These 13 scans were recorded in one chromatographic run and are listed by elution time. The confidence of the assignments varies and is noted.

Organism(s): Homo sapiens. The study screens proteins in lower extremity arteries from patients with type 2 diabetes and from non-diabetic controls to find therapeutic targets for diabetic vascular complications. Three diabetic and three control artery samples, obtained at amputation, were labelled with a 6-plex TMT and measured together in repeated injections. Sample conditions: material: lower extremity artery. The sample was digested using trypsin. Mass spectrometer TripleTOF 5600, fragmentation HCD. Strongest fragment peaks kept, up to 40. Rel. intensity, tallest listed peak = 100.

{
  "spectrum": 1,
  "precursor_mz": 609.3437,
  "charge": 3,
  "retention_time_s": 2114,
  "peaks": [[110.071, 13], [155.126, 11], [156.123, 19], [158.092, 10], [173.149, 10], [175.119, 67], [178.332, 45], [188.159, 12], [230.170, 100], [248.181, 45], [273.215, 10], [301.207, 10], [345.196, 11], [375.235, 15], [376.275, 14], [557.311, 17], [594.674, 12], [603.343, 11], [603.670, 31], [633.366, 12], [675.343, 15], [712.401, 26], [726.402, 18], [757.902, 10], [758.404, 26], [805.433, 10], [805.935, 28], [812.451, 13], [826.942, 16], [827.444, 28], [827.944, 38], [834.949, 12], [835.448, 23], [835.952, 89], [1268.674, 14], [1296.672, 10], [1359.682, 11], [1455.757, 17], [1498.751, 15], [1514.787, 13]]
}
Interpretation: [+229.1629]-AK[+229.1629]LQTENGELSR and a sodium ion in place of a proton (+21.982 Da), position not fixed by the fragments
Probability: 40%
Runners-up: none close
Observed mass: 1825.009 Da
Peak identities: 158.09 (y1-NH3); 175.12 (y1); 230.17 (whole tag); 273.22 (a1); 301.21 (b1); 375.24 (y3); 603.34 (p-H2O^3); 603.67 (p-NH3^3); 633.37 (b7^2); 675.34 (y6); 726.40 (b9^2)

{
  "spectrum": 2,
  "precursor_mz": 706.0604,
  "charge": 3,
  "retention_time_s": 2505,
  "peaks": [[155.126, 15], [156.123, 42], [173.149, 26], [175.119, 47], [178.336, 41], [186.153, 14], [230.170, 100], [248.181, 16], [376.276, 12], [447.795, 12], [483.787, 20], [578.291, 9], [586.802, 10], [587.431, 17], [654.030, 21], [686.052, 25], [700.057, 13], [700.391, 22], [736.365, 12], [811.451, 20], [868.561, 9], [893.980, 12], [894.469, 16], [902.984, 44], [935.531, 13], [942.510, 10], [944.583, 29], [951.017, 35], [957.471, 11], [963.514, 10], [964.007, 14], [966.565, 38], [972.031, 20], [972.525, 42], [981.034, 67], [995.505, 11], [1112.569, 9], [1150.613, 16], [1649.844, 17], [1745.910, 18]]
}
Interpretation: [+229.1629]-K[+229.1629]LEDEC[+57.0215]SELK[+229.1629]R with a sodium ion in place of a proton (+21.982 Da) (unlocalised)
Probability: 40%
Runners-up: none close
Observed mass: 2115.159 Da
Peak identities: 175.12 (y1); 230.17 (whole tag); 483.79 (b4^2); 587.43 (b1); 700.06 (p-H2O^3); 700.39 (p-NH3^3); 736.37 (b8^2); 966.57 (b4); 1150.61 (y7)

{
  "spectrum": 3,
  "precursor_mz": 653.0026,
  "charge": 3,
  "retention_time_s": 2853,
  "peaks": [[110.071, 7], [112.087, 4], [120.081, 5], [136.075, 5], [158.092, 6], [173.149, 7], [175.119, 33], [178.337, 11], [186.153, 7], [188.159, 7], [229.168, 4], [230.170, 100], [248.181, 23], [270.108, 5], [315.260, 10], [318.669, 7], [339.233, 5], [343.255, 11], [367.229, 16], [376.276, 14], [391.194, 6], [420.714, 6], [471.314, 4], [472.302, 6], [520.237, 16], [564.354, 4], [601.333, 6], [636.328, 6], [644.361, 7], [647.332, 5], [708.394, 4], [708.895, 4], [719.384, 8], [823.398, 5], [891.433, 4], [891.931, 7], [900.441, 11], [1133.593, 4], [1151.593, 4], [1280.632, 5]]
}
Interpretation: [+229.1629]-LEEAEK[+229.1629]AADESER with a sodium ion in place of a proton (+21.982 Da) (unlocalised)
Probability: 90%
Runners-up: none close
Observed mass: 1955.986 Da
Peak identities: 112.09 (Imm-R-NH3); 158.09 (y1-NH3); 175.12 (y1); 230.17 (whole tag); 315.26 (a1); 343.26 (b1); 391.19 (y3); 472.30 (b2); 520.24 (y4); 601.33 (b3); 647.33 (p-NH3^3); 719.38 (b9^2); 823.40 (b5)

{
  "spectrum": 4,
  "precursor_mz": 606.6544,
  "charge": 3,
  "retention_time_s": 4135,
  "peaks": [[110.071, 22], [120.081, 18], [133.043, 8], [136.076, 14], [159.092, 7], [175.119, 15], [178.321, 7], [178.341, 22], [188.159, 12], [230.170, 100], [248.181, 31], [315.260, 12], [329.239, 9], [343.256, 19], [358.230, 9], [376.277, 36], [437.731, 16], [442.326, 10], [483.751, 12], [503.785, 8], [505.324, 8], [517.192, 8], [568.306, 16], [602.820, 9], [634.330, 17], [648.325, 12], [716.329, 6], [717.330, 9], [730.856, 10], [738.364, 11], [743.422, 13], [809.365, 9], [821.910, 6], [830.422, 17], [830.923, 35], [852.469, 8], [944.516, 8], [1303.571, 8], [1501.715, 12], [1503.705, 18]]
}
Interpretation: [+229.1629]-LVQC[+57.0215]VDAFEEK[+229.1629] plus a sodium ion in place of a proton (+21.982 Da), site not determined
Probability: 90%
Runners-up: none close
Protein: Myosin light chain kinase, smooth muscle (MYLK, Q15746)
Species: Homo sapiens
Observed mass: 1816.941 Da
Peak identities: 120.08 (Imm-F); 133.04 (Imm-C(cam)); 230.17 (whole tag); 315.26 (a1); 343.26 (b1); 376.28 (y1); 437.73 (y5^2); 442.33 (b2); 505.32 (y2); 738.36 (y10^2); 944.52 (b6)

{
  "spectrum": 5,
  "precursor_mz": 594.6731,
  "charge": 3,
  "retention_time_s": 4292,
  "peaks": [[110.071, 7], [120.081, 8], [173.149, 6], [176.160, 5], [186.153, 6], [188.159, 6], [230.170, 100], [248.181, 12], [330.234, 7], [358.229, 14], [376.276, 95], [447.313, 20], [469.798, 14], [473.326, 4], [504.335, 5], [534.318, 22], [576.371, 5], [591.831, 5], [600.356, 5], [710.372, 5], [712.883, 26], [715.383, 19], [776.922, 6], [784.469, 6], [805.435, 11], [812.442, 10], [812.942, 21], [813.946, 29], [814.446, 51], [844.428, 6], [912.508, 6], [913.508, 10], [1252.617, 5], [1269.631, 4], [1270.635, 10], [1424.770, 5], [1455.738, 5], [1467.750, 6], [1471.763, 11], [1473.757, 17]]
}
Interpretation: unknown
Observed mass: 1780.997 Da

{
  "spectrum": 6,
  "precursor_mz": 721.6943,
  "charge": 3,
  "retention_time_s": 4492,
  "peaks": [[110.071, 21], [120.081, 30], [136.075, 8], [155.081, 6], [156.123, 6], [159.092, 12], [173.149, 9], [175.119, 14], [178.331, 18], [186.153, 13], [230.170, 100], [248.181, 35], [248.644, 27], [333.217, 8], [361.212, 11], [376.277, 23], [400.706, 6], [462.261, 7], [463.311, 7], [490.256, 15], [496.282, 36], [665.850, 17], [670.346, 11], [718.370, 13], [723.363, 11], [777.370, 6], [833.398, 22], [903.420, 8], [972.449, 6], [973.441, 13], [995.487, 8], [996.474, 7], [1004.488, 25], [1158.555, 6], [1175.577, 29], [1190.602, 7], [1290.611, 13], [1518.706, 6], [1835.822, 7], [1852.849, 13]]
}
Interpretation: [+229.1629]-MEIDDLASNMETVSK[+229.1629], carrying a sodium ion in place of a proton (+21.982 Da) at an undetermined site
Probability: 40%
Runners-up: none close
Observed mass: 2162.061 Da
Peak identities: 230.17 (whole tag); 333.22 (a1); 361.21 (b1); 376.28 (y1); 462.26 (a2); 463.31 (y2); 490.26 (b2); 665.85 (y10^2); 718.37 (b4); 723.36 (y11^2); 833.40 (b5)

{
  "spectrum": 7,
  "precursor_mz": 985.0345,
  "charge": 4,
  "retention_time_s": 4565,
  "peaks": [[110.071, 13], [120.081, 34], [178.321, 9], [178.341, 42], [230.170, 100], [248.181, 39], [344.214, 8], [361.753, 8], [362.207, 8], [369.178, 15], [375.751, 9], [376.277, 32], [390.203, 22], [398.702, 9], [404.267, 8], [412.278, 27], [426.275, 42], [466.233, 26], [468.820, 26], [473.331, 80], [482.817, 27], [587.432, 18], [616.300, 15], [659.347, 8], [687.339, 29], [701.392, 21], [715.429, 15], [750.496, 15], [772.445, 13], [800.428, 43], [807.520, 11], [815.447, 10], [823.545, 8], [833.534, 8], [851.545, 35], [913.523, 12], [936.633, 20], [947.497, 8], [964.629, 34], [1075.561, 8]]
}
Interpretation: [+229.1629]-NWHEVNSSPSK[+229.1629]PTILTVDGLTEGSLYEFK[+229.1629] selected as M+1
Probability: 60%
Runners-up: none close
Observed mass: 3936.109 Da (M+1 peak)
Peak identities: 110.07 (Imm-H); 120.08 (Imm-F); 230.17 (whole tag); 344.21 (b1); 376.28 (y1); 398.70 (b4^2); 815.45 (y4)

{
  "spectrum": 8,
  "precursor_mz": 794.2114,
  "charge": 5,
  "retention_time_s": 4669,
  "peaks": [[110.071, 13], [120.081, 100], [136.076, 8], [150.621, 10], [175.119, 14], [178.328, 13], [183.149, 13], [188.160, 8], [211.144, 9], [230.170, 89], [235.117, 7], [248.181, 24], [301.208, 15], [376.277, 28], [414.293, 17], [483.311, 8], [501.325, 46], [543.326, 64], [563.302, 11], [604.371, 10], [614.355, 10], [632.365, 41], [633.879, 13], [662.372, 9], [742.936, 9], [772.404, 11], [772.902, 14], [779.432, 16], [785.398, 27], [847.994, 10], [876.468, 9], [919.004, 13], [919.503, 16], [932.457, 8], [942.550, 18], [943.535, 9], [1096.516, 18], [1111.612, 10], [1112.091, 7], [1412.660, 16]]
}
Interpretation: [+229.1629]-ALSMFSDDFGSFMRPHSEPLAFPARPGGAGNIK[+229.1629] selected as M+1
Probability: 90%
Runners-up: none close
Mods: a TMT 6/10/11-plex tag on the N-terminus and a TMT 6/10/11-plex tag on K33
Calculated monoisotopic mass: 3965.0122 Da
Protein: Heat shock protein beta-7 (HSPB7, Q9UBY9)
Species: Homo sapiens
Observed mass: 3966.021 Da (M+1 peak)
Peak identities: 110.07 (Imm-H); 120.08 (Imm-F); 183.15 (int(PL-CO)); 211.14 (int(PL)); 230.17 (whole tag); 301.21 (b1); 376.28 (y1); 414.29 (b2); 483.31 (b3-H2O); 501.33 (b3); 604.37 (a4); 614.36 (b4-H2O); 632.37 (b4); 633.88 (y11^2); 742.94 (y13^2); 779.43 (b5); 847.99 (y15^2); 942.55 (y8); 1096.52 (b8)

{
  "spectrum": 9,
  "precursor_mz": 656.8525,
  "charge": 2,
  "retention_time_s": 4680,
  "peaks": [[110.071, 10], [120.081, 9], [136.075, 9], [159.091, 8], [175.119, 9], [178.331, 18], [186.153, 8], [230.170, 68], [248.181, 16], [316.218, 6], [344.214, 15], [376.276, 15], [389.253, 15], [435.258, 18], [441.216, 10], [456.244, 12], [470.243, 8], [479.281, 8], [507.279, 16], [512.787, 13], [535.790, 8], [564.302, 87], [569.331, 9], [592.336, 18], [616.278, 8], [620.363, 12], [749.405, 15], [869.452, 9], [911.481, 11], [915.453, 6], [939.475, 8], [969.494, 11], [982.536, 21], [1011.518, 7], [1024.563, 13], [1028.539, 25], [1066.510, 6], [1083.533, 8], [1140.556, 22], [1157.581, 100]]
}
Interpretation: [+229.1629]-NYLEPAILE and a sodium ion in place of a proton (+21.982 Da), position not fixed by the fragments
Probability: 90%
Runners-up: none close
Protein: Isoform 2 of Sarcoplasmic/endoplasmic reticulum calcium ATPase 2 (ATP2A2, P16615-2)
Species: Homo sapiens
Observed mass: 1311.690 Da
Peak identities: 136.08 (Imm-Y); 230.17 (whole tag); 316.22 (a1); 344.21 (b1); 479.28 (a2); 507.28 (b2); 564.30 (y5); 620.36 (b3); 749.41 (b4); 969.49 (y8)

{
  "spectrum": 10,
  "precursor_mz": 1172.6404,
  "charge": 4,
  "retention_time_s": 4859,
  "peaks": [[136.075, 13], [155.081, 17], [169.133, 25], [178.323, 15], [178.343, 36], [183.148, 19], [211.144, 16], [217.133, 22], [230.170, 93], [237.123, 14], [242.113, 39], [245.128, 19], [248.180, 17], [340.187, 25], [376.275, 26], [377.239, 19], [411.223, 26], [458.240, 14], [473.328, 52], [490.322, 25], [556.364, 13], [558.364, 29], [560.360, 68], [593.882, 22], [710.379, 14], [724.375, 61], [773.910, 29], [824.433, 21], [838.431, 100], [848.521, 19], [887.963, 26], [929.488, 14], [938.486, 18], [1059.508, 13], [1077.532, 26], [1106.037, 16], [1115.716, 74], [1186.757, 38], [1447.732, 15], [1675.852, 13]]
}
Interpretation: [+229.1629]-FLPREEGPYEVEVTYDGVPVPGSPFPLEAVAPTK[+229.1629]PSK[+229.1629] selected as M+1
Probability: 90%
Runners-up: none close
Mods: a TMT 6/10/11-plex tag on the N-terminus, a TMT 6/10/11-plex tag on K34 and a TMT 6/10/11-plex tag on K37
Calculated monoisotopic mass: 4685.5241 Da
Protein: Filamin-A (FLNA, P21333)
Species: Homo sapiens
Observed mass: 4686.532 Da (M+1 peak)
Peak identities: 136.08 (Imm-Y); 155.08 (int(GP)); 183.15 (int(LP-CO)); 211.14 (int(LP)); 217.13 (int(PF-CO)); 230.17 (whole tag); 242.11 (int(PGS)); 245.13 (int(PF)); 340.19 (int(PLE)); 376.28 (y1); 377.24 (b1); 411.22 (int(PLEA)); 490.32 (b2); 556.36 (int(PTK[+229.1629])); 558.36 (y6^2); 560.36 (y3); 593.88 (y7^2); 724.38 (b10^2); 773.91 (b11^2); 838.43 (b12^2); 848.52 (y12^2); 887.96 (b13^2); 929.49 (b14-H2O^2); 938.49 (b14^2); 1077.53 (b16^2); 1106.04 (b17^2); 1115.72 (y6); 1186.76 (y7); 1447.73 (b10); 1675.85 (b12)

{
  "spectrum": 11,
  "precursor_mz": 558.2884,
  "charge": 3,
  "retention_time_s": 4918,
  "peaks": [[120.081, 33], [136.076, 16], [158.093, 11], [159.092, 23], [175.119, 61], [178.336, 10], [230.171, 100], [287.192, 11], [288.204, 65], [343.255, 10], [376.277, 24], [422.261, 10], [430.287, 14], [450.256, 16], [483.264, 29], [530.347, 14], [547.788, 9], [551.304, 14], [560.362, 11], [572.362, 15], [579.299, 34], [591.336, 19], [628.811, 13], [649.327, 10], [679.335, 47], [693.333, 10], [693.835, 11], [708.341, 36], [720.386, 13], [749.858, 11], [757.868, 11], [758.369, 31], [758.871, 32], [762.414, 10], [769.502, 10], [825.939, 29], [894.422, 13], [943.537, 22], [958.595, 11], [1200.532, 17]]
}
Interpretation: [+229.1629]-GYEEWLLNEIR plus a sodium ion in place of a proton (+21.982 Da), site not determined
Probability: 90%
Runners-up: none close
Observed mass: 1671.843 Da
Peak identities: 136.08 (Imm-Y); 158.09 (y1-NH3); 159.09 (Imm-W); 175.12 (y1); 230.17 (whole tag); 287.19 (b1); 288.20 (y2); 422.26 (a2); 450.26 (b2); 483.26 (y7^2); 547.79 (y8^2); 551.30 (a3); 579.30 (b3); 649.33 (y5-NH3); 693.84 (y10^2); 708.34 (b4); 762.41 (y6-NH3); 894.42 (b5)

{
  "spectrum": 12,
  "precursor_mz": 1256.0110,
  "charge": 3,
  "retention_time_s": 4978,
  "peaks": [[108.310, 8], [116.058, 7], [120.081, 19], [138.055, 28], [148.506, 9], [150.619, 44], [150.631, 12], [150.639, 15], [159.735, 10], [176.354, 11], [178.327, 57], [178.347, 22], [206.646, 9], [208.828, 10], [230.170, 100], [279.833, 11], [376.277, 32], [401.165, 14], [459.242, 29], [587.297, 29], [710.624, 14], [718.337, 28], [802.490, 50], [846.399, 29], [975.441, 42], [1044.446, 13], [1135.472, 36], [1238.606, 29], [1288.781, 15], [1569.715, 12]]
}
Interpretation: [+229.1629]-NDAGMQEC[+57.0215]FATLSVLEPATIVEK[+229.1629]PESIK[+229.1629] selected as M+1
Probability: 90%
Runners-up: none close
Mods: a TMT 6/10/11-plex tag on the N-terminus, carbamidomethylation on C8, a TMT 6/10/11-plex tag on K23 and a TMT 6/10/11-plex tag on K28
Calculated monoisotopic mass: 3763.9985 Da
Protein: Titin (TTN, Q8WZ42)
Species: Homo sapiens
Observed mass: 3765.011 Da (M+1 peak)
Peak identities: 120.08 (Imm-F); 230.17 (whole tag); 376.28 (y1); 459.24 (b2); 587.30 (b4); 718.34 (b5); 802.49 (y5); 846.40 (b6); 975.44 (b7); 1135.47 (b8); 1288.78 (y7)

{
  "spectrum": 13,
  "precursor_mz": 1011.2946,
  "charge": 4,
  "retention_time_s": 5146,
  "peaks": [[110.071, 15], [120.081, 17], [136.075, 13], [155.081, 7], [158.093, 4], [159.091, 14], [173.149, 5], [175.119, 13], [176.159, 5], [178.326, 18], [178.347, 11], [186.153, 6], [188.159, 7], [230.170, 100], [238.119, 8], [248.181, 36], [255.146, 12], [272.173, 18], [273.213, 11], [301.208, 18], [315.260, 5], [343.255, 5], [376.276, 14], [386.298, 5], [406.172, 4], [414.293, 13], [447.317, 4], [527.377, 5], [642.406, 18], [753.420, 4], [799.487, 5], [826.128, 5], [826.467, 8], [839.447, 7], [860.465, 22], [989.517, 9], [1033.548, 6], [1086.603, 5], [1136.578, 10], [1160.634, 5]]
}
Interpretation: [+229.1629]-ALLDFEDK[+229.1629]DGDK[+229.1629]VVAGDEWLFEGPGTYIPR selected as M+2
Probability: 90%
Runners-up: none close
Mods: a TMT 6/10/11-plex tag on the N-terminus, a TMT 6/10/11-plex tag on K8 and a TMT 6/10/11-plex tag on K12
Calculated monoisotopic mass: 4039.1187 Da
Protein: Major vault protein (MVP, Q14764)
Species: Homo sapiens
Observed mass: 4041.149 Da (M+2 peak)
Peak identities: 120.08 (Imm-F); 136.08 (Imm-Y); 155.08 (int(GP)); 158.09 (y1-NH3); 159.09 (Imm-W); 175.12 (y1); 230.17 (whole tag); 255.15 (y2-NH3); 272.17 (y2); 273.21 (a1); 301.21 (b1); 386.30 (a2); 414.29 (b2); 527.38 (b3); 642.41 (b4); 753.42 (b9^2); 826.13 (b17^3); 826.47 (b17^3 isotope); 839.45 (b11^2); 860.47 (y8); 989.52 (y9); 1033.55 (b7); 1136.58 (y10)